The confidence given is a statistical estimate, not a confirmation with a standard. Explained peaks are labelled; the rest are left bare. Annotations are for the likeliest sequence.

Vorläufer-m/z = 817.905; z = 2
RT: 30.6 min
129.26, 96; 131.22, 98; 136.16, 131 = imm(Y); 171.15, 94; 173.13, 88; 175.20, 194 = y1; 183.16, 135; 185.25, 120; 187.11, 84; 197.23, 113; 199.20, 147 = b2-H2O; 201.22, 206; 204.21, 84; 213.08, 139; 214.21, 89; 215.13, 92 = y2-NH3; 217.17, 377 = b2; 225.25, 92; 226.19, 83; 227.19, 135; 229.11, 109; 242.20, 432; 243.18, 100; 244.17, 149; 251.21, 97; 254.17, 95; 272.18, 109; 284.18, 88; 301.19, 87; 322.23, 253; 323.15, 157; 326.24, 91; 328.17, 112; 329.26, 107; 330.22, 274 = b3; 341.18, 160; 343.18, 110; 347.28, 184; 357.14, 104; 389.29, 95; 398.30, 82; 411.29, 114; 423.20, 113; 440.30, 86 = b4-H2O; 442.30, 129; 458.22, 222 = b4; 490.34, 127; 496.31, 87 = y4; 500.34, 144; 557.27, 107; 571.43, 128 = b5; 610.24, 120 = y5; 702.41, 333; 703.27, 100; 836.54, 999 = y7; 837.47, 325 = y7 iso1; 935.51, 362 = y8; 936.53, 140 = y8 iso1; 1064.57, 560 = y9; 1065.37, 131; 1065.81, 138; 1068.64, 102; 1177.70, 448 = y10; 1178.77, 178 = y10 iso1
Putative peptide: TDLQIEVPENTYGR
Confidence in the match: 99%
Modifications: none; Formula: C70H111N19O26; Intensity explained: 45%; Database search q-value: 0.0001; From protein: Protein N-terminal glutamine amidohydrolase (725501, A0A7M7GLD1); Position in protein: 47-60; Protein's organism: Apis mellifera; Neutral mass: 1633.795 Da

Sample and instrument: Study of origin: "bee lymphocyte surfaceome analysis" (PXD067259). Source species: Apis mellifera. The sample: material: hemocytes; extract: cell-surface tryptic shaving peptides. Digestion protease: trypsin. MS2 spectra: HCD, acquired on Orbitrap Exploris 240. MS2 resolution: low (0.5 m/z tolerance).